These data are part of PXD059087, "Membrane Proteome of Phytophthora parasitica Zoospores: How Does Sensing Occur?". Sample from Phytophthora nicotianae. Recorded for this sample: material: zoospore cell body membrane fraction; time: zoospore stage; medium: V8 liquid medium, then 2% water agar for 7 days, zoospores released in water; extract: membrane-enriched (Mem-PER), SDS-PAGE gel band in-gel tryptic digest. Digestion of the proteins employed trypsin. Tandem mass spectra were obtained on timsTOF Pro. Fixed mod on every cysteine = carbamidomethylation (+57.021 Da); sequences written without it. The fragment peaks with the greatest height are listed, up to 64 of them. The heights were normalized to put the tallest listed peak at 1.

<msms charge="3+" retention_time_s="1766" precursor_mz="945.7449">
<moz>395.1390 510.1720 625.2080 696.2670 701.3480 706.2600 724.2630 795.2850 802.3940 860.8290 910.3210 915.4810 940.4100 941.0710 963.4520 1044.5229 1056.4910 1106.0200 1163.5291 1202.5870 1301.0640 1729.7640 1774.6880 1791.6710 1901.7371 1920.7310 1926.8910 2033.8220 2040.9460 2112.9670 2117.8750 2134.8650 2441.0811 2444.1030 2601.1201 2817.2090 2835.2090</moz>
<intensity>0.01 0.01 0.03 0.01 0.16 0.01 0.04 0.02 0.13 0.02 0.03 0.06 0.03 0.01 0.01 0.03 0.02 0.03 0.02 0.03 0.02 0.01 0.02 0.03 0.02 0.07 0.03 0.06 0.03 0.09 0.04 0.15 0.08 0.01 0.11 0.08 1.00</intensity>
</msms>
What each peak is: 701.3480 (y6); 802.3940 (y7 +T); 915.4810 (y8 +L); 1044.5229 (y9 +E); 1202.5870 (y11 +SA); 1729.7640 (y15); 963.4520 (y17²⁺ +PV); 2040.9460 (y18 +D); 1056.4910 (y19²⁺ +A); 1106.0200 (y20²⁺ +V); 1163.5291 (y21²⁺ +D); 2441.0811 (y22 +D); 2601.1201 (y23 +C); 1301.0640 (y23²⁺); 395.1390 (b3 +SFC); 510.1720 (b4 +D); 724.2630 (b6 +DV); 795.2850 (b7 +A); 910.3210 (b8 +D); 860.8290 (b15²⁺); 1791.6710 (b16 +A); 1920.7310 (b17 +E); 2033.8220 (b18 +L); 2134.8650 (b19 +T); 706.2600 (b6-H2O); 696.2670 (a6); 2835.2090 (precursor)
ID: SFCDDVADPVHCTESAELTPDNLDK, almost certain, 99%
Elemental formula: C117H179N31O47S2 | Theoretical neutral mass: 2834.2011 Da | Error: +4.1 ppm